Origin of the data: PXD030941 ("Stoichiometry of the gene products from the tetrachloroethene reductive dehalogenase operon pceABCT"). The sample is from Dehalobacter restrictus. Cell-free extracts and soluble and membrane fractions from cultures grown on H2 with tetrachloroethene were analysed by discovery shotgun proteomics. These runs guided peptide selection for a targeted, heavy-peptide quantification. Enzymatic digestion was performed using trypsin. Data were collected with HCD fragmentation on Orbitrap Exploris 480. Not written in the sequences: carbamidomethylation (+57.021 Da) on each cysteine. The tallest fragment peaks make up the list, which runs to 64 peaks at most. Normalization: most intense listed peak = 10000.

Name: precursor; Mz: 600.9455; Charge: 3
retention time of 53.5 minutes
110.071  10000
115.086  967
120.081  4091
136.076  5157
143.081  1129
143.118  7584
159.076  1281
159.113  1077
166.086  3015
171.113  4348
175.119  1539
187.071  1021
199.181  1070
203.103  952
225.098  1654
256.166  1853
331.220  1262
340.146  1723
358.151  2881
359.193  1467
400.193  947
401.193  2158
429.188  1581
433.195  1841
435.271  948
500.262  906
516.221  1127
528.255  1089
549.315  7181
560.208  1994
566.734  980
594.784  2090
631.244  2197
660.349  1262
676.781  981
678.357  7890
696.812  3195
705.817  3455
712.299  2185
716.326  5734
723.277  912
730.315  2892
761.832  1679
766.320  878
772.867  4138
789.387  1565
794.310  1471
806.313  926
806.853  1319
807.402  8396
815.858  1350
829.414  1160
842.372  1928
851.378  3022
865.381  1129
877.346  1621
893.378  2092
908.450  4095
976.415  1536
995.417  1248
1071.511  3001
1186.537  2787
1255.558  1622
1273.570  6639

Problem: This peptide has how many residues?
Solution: It contains 15 residues.

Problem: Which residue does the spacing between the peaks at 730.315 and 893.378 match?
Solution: Gap of 163.063 observed, consistent with residue mass 163.063 for tyrosine (Y).

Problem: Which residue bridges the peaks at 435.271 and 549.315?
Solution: Taking the difference yields 114.044, in agreement with asparagine (N), residue mass 114.043.

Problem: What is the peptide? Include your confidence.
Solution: VAGYHSDYTEENRIF (confident, 99%)

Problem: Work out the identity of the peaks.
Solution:
mz,ion
110.071,Imm-H
120.081,Imm-F
136.076,Imm-Y
143.118,a2
166.086,y1
171.113,b2
225.098,int. HS
358.151,int. GYH
400.193,int. ENR
429.188,int. AGYH
435.271,y3
500.262,a5
528.255,b5
549.315,y4
660.349,y5-H2O
678.357,y5
696.812,y11-H2O^2
705.817,y11^2
712.299,b7-H2O
730.315,b7
761.832,b13^2
789.387,y6-H2O
806.853,y13-H2O^2
807.402,y6
815.858,y13^2
842.372,y14-H2O^2
851.378,y14^2
865.381,a8
893.378,b8
908.450,y7
976.415,b9-H2O
1071.511,y8
1186.537,y9
1255.558,y10-H2O
1273.570,y10

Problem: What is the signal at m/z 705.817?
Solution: Ion: y11^2. m/z: 705.817. Corresponds to the last 11 residues (HSDYTEENRIF), charge 2+.

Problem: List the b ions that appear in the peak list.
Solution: b2, b5, b7, b8 and b13.

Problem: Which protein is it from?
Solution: Preprotein translocase subunit TatB (GQ588_13090, A0A857DMM5), residues 48 to 62.